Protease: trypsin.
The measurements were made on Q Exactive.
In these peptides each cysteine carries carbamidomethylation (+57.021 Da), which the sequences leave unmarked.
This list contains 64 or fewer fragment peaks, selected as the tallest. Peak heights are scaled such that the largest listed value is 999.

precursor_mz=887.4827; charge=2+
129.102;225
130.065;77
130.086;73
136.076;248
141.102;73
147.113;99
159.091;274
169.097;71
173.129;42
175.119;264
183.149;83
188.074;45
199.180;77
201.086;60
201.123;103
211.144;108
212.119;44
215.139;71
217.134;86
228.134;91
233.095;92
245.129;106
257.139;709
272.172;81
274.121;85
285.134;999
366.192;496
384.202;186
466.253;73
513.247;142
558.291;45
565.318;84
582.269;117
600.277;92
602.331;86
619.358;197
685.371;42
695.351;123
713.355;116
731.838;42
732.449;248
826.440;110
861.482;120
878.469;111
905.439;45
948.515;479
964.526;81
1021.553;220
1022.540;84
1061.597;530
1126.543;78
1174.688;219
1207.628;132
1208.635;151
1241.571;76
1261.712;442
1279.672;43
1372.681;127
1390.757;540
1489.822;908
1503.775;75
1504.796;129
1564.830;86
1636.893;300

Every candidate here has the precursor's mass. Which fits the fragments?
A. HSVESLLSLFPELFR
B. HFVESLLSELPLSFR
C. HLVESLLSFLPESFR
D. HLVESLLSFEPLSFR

Answer: B (HFVESLLSELPLSFR). Matched fragment ions of the b and y series: 2 for A, 17 for B, 2 for C and 3 for D.

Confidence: confident, 99%
Peaks accounted for: 175.119 -> y1, 619.358 -> y5, 732.449 -> y6, 861.482 -> y7, 948.515 -> y8, 1061.597 -> y9, 1174.688 -> y10, 1261.712 -> y11, 1390.757 -> y12, 1489.822 -> y13, 1636.893 -> y14, 285.134 -> b2, 384.202 -> b3, 513.247 -> b4, 600.277 -> b5, 713.355 -> b6, 826.440 -> b7, 602.331 -> y5-NH3, 466.253 -> y8-NH3++, 366.192 -> b3-H2O, 582.269 -> b5-H2O, 695.351 -> b6-H2O, 257.139 -> a2, 685.371 -> a6, 878.469 -> prec-H2O++, 173.129 -> int. SL-CO, 183.149 -> int. LP-CO, 201.123 -> int. SL, 211.144 -> int. LP